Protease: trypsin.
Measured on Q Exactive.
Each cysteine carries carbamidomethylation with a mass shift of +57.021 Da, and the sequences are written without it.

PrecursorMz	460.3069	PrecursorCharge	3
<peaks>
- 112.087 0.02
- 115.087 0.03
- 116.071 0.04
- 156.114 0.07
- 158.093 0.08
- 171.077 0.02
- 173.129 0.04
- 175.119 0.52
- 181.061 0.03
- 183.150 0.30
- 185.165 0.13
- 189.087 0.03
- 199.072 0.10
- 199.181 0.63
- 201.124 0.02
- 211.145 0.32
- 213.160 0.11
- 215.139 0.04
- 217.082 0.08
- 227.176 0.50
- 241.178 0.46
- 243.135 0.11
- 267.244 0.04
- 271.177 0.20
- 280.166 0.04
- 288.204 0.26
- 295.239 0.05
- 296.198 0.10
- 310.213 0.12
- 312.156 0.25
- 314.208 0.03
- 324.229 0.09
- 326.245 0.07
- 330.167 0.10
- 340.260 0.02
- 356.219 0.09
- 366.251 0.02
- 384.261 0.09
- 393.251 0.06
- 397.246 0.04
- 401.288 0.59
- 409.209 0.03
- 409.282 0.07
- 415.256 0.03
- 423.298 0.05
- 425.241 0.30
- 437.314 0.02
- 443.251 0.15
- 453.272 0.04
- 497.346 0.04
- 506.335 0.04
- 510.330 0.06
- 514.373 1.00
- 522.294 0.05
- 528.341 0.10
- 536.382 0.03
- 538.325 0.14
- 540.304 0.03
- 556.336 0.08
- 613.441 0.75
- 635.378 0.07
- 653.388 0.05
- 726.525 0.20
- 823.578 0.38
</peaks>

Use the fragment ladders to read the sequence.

Precursor at m/z 460.3069 and 3+, hence neutral mass 1377.899 Da.

y series, C-terminal end first, starting from the mass of water plus a proton (19.018):
y1 175.119: +156.101 = R
y2 288.204: +113.085 = L/I
y3 401.288: +113.084 = L/I
y4 514.373: +113.085 = L/I
y5 613.441: +99.068 = V
y6 726.525: +113.084 = L/I
y7 823.578: +97.053 = P
Difference between MH+ and the last y ion: 555.33 = an unread stretch

Series: b; read from: N-terminus; start: a proton (1.007):
b2 227.176: +226.169 = maybe L/I + L/I
b3 356.219: +129.043 = E
b4 443.251: +87.032 = S
b5 556.336: +113.085 = L/I
b6 653.388: +97.052 = P

Reading, N- to C-terminus: [226.169]ESLPLVLLLR (unresolved stretches are given as masses). Mass does not tell L from I, so L stands for either.

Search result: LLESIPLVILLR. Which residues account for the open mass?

Gap 226.169 -> LL (226.168)
Whole peptide: calculated 1377.896 Da, measured 1377.899.

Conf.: high
Explained peaks:
| m/z | ion |
|---|---|
| 514.373 | y4 |
| 613.441 | y5 |
| 199.181 | a2 |
| 401.288 | y3 |
| 175.119 | y1 |
| 227.176 | b2 |
| 823.578 | y7 |
| 211.145 | internal IP |
| 183.150 | internal IP-CO |
| 425.241 | b4-H2O |
| 288.204 | y2 |
| 312.156 | internal LES-H2O |
| 271.177 | y2-NH3 |
| 726.525 | y6 |
| 443.251 | b4 |
| 538.325 | b5-H2O |
| 185.165 | internal LV-CO |
| 310.213 | internal PLV |
| 213.160 | internal LV |
| 243.135 | internal LE |
| 330.167 | internal LES |
| 199.072 | internal ES-H2O |
| 528.341 | a5 |
| 324.229 | internal IPL |
| 356.219 | b3 |
| 384.261 | y3-NH3 |
| 556.336 | b5 |
| 217.082 | internal ES |
| 158.093 | y1-NH3 |
| 326.245 | internal LVI |
| 635.378 | b6-H2O |
| 423.298 | internal IPLV |
| 653.388 | b6 |
| 173.129 | internal SI-CO |
| 215.139 | internal LE-CO |
| 497.346 | y4-NH3 |
| 415.256 | a4 |
| 536.382 | internal PLVIL |
| 189.087 | internal ES-CO |
| 112.087 | R-NH3 immonium |
| 201.124 | internal SI |
| 340.260 | internal ILL |